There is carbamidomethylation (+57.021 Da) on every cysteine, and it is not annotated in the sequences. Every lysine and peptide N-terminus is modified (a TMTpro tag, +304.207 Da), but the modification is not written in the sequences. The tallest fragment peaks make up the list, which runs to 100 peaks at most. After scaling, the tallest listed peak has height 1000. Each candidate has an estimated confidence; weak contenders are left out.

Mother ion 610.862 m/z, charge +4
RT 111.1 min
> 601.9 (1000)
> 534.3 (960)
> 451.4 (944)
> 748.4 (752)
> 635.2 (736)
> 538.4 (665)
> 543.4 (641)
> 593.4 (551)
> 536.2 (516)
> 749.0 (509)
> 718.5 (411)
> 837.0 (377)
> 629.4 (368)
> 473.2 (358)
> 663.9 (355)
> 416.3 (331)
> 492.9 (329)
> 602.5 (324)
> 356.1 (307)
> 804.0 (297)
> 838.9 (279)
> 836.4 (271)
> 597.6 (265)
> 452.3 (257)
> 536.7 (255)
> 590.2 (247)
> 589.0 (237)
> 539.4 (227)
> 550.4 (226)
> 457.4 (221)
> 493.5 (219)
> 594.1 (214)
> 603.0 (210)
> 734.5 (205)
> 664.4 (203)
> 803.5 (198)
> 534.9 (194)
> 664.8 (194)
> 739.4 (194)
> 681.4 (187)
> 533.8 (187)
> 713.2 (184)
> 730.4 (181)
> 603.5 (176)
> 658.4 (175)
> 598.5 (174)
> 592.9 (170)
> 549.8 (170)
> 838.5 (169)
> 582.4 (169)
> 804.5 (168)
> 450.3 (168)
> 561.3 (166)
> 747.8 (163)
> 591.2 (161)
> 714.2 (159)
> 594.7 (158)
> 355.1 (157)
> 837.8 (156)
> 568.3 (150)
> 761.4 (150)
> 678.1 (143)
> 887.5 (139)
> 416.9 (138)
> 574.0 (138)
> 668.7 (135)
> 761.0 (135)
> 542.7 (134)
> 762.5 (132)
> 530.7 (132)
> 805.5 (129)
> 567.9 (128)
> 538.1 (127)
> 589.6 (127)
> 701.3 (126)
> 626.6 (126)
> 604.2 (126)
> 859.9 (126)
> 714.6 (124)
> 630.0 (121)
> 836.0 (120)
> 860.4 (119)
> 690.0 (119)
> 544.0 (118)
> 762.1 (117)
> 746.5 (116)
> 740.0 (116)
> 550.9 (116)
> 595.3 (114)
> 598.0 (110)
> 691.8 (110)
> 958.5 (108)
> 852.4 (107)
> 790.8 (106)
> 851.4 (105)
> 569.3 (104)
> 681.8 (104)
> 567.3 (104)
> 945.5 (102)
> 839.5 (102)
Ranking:
- TLAQLNPESSLFIIASK	firm
Mods: only the fixed ones
Backbone bonds with an ion: 5 of 16
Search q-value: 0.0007
Protein: Glucose-6-phosphate isomerase (GPI, P06744)
Protein's organism: Homo sapiens
Observed mass: 2439.419 Da
Assignments:
- y1, 451.4
- y11++, 748.4
- y2, 538.4
- b4, 718.5
- y1 M+1, 452.3
- y2 M+1, 539.4
- b9++, 630.0
- b6, 945.5

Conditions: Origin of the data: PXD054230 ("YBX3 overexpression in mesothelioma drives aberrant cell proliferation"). Sample source (organism): Homo sapiens. The study examines changes in RNA-binding proteins in malignant pleural mesothelioma using orthogonal organic phase separation (OOPS). Interfaces (RNA-bound proteins) and inputs (total proteome) of three patient-derived mesothelioma cell lines and healthy primary control cells grown under standard conditions were TMT-multiplexed and analysed, with each deposited result covering all cell lines. Experimental condition: material: cultured cells; mixed conditions: mesothelioma patient-derived cell lines 7T, 8T, 13T and healthy primary control cells. Digested with trypsin. Spectra were recorded on Orbitrap Fusion Lumos using CID fragmentation. The fragment scans are low resolution (about ±0.5 m/z).